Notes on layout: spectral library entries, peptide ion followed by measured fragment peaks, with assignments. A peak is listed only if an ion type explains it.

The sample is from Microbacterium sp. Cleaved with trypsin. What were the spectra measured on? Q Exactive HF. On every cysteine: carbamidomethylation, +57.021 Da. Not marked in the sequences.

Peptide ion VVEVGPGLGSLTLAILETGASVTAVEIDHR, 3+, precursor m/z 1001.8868
mz 229.120 abund 22 [internal-VE]
mz 312.178 abund 100 [y2]
mz 328.187 abund 91 [b3]
mz 385.206 abund 24 [internal-VEVG]
mz 399.260 abund 7 [internal-LTLA]
mz 669.335 abund 13 [y5]
mz 768.409 abund 12 [y6]
mz 839.439 abund 20 [y7]
mz 940.489 abund 39 [y8]
mz 1039.543 abund 30 [y9]
mz 1126.581 abund 27 [y10]
mz 1197.616 abund 11 [y11]
mz 1254.646 abund 32 [y12]
mz 1355.700 abund 44 [y13]
mz 1484.735 abund 37 [y14]
mz 1597.803 abund 44 [y15]
mz 1710.910 abund 21 [y16]
mz 1781.926 abund 10 [y17]
P(correct): 98%

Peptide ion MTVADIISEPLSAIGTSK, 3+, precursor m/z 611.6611
mz 129.102 abund 6 [y1-H2O]
mz 183.112 abund 8 [internal-TV-H2O]
mz 183.149 abund 48 [internal-PL-CO]
mz 189.087 abund 9 [internal-TS]
mz 199.071 abund 25 [internal-SE-H2O]
mz 201.123 abund 21 [internal-TV]
mz 205.102 abund 16 [a2]
mz 211.144 abund 21 [internal-PL]
mz 215.084 abund 10 [b2-H2O]
mz 217.081 abund 20 [internal-SE]
mz 233.096 abund 18 [b2]
mz 234.144 abund 7 [y2]
mz 272.160 abund 8 [internal-TVA]
mz 286.139 abund 17 [internal-VAD]
mz 300.154 abund 6 [internal-ADI]
mz 314.154 abund 9 [b3-H2O]
mz 335.190 abund 6 [y3]
mz 369.215 abund 6 [internal-PLSA]
mz 374.202 abund 8 [y4-H2O]
mz 387.188 abund 6 [internal-TVAD]
mz 392.215 abund 34 [y4]
mz 505.299 abund 29 [y5]
mz 518.229 abund 26 [b5]
mz 576.332 abund 17 [y6]
mz 603.318 abund 6 [a6]
mz 613.304 abund 36 [b6-H2O]
mz 631.306 abund 33 [b6]
mz 663.370 abund 81 [y7]
mz 776.454 abund 28 [y8]
mz 855.496 abund 7 [y9-H2O]
mz 873.506 abund 100 [y9]
mz 1089.583 abund 26 [y11]
P(correct): 99%

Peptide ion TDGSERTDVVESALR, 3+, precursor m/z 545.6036
mz 127.051 abund 8 [internal-GS-H2O]
mz 145.061 abund 9 [internal-GS]
mz 158.092 abund 11 [y1-NH3]
mz 159.077 abund 3 [internal-SA]
mz 173.056 abund 7 [internal-DG]
mz 175.119 abund 68 [y1]
mz 189.087 abund 70 [a2]
mz 199.071 abund 9 [b2-H2O]
mz 201.123 abund 12 [internal-VE-CO]
mz 217.082 abund 70 [b2]
mz 229.118 abund 8 [internal-VE]
mz 256.092 abund 4 [b3-H2O]
mz 271.176 abund 12 [y2-NH3]
mz 274.103 abund 7 [b3]
mz 288.202 abund 13 [y2]
mz 316.150 abund 3 [internal-TDV]
mz 342.212 abund 3 [y3-NH3]
mz 359.241 abund 9 [y3]
mz 446.272 abund 82 [y4]
mz 557.306 abund 13 [y5-H2O]
mz 573.317 abund 6 [y10++]
mz 575.314 abund 100 [y5]
mz 646.280 abund 28 [b6]
mz 674.383 abund 37 [y6]
mz 709.865 abund 36 [y13++]
mz 767.382 abund 7 [y14++]
mz 773.448 abund 17 [y7]
mz 844.340 abund 19 [b8-H2O]
mz 862.353 abund 55 [b8]
mz 943.412 abund 14 [b9-H2O]
mz 961.419 abund 36 [b9]
mz 989.528 abund 9 [y9]
mz 1060.488 abund 7 [b10]
P(correct): 99%